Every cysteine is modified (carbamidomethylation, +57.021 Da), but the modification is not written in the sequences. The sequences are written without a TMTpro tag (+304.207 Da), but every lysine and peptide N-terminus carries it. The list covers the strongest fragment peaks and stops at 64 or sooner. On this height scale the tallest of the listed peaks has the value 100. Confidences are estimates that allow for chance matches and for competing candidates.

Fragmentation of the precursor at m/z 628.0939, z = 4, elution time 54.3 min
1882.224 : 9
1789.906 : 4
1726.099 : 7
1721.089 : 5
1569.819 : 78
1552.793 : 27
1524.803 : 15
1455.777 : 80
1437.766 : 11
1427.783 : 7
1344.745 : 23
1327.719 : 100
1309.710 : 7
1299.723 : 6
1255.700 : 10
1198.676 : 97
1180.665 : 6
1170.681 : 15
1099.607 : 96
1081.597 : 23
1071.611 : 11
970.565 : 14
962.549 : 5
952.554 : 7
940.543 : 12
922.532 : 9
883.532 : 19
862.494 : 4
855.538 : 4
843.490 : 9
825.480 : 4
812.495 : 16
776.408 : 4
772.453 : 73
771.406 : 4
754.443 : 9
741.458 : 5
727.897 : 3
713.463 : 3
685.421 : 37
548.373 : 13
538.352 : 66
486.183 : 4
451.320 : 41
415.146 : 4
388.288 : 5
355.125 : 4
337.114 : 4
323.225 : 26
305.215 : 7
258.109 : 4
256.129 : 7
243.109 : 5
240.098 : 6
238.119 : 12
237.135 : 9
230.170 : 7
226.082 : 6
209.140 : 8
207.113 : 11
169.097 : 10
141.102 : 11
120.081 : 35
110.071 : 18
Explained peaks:
m/z 451.320: y1 +K
m/z 538.352: y2 +S
m/z 685.421: y3 +F
m/z 772.453: y4 +S
m/z 843.490: y5 +A
m/z 940.543: y6 +P
m/z 741.458: b4
m/z 812.495: b5 +A
m/z 883.532: b6 +A
m/z 970.565: b7 +S
m/z 1099.607: b8 +E
m/z 1198.676: b9 +V
m/z 1327.719: b10 +E
m/z 1455.777: b11 +Q
m/z 1569.819: b12 +N
m/z 754.443: y4-18
m/z 825.480: y5-18
m/z 922.532: y6-18
m/z 952.554: b7-18
m/z 1081.597: b8-18
m/z 1180.665: b9-18
m/z 1309.710: b10-18
m/z 1437.766: b11-18
m/z 1552.793: b12-17
m/z 776.408: b12-18^2
m/z 713.463: a4
m/z 855.538: a6
m/z 1071.611: a8
m/z 1170.681: a9
m/z 1299.723: a10
m/z 1427.783: a11
m/z 141.102: int(PA-28)
m/z 169.097: int(PA)
m/z 238.119: int(PAS-18)
m/z 240.098: int(EQ-18)
m/z 243.109: int(QN)
m/z 256.129: int(PAS)
m/z 258.109: int(EQ)
m/z 110.071: imm(H)
m/z 120.081: imm(F)
m/z 305.215: intact tag
Sequences that fit:
1) HVSIAASEVEQNPASFSK (0.99)
Modifications: only the fixed ones
Chemical formula: C98[13C]14H179N25[15N]4O35
Mass error: -0.2 ppm
Explained intensity: 84%
Bonds covered: 14 of 17
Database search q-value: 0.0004
Protein match: Metabotropic glycine receptor (Gpr158, D4A6L0)
Location: 1024-1041
Taxon: Rattus norvegicus
Observed mass: 2508.346 Da
Stretches of unproven order: H1-I4

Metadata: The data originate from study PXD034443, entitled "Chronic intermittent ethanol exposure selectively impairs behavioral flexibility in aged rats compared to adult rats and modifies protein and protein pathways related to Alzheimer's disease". Sample origin: Rattus norvegicus. Conditions of this sample: material: hippocampus; time: young adult (8 weeks old at start); tmt mix: ethanol gavage and water gavage rats; fraction: 1. Cleavage enzyme: trypsin. The spectra were recorded on Q Exactive HF.